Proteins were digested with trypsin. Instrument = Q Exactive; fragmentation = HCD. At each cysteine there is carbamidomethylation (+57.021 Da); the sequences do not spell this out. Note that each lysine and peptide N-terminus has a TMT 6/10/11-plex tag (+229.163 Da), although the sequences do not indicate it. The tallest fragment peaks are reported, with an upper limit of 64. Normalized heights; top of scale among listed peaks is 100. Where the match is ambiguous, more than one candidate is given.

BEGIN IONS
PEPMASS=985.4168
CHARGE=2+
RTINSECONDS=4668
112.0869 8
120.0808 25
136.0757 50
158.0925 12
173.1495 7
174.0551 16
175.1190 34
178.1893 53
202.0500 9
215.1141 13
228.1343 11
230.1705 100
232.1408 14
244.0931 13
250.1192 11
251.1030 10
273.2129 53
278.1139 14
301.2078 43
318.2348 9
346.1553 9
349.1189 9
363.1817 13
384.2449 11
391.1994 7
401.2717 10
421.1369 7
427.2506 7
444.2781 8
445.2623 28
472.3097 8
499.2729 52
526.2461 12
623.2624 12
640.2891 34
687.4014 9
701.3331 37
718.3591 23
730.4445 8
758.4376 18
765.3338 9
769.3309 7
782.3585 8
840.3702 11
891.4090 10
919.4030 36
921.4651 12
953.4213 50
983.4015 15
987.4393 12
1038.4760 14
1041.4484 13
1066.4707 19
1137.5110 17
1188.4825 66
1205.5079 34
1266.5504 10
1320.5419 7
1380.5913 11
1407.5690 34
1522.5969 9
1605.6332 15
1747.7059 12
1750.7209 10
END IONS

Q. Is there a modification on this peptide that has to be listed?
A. Yes, namely oxidation on M2 and dioxidation on W6.

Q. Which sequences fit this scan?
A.
  AM(+15.99)DSDW(+31.99)FAENYMGR (prob. 0.90)

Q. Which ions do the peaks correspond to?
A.
* 230.1705 = whole tag
* 1188.4825 = y9-NH3+
* 273.2129 = a1+
* 499.2729 = b3-CH4SO+
* 136.0757 = imm. Y
* 953.4213 = precursor-CH4SO++
* 301.2078 = b1+
* 701.3331 = b5-CH4SO+
* 919.4030 = b6-CH4SO+
* 1205.5079 = y9+
* 1407.5690 = y11+
* 175.1190 = y1+
* 640.2891 = y5+
* 120.0808 = imm. F
* 1066.4707 = b7-CH4SO+
* 1137.5110 = b8-CH4SO+
* 1605.6332 = y13-CH4SO+
* 983.4015 = b6+
* 278.1139 = int(NY)
* 232.1408 = y2+
* 215.1141 = y2-NH3+
* 363.1817 = y3+
* 244.0931 = int(EN)
* 623.2624 = y5-NH3+
* 526.2461 = y4+
* 987.4393 = y8+
* 158.0925 = y1-NH3+
* 384.2449 = b2-CH4SO+
* 840.3702 = y7+
* 1380.5913 = b10-CH4SO+
* 250.1192 = int(NY-CO)
* 1266.5504 = b9-CH4SO+
* 346.1553 = y3-NH3+
* 765.3338 = b5+
* 1522.5969 = y12+
* 112.0869 = imm. R-NH3
* 769.3309 = y6+
* 1320.5419 = y10+
* 421.1369 = int(SDW(+31.99))

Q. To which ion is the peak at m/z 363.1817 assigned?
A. Peak at m/z 363.1817, assigned y3+: the last 3 residues (MGR), charge 1+.